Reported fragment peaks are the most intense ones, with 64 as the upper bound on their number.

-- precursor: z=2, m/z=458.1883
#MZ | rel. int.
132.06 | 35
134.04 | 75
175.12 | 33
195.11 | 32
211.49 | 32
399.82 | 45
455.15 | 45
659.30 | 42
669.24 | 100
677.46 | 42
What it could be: {"DDHSVDID": "favoured, 70%", "another sequence or form": "outside chance, 30%"}
Neutral mass: 914.362 Da
Marked peaks: 669.24 is b6, 134.04 is y1, 455.15 is b4

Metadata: Sample conditions: strain: CEA10; material: resting conidia. Digestion enzyme: trypsin. For these measurements the instrument was Q Exactive.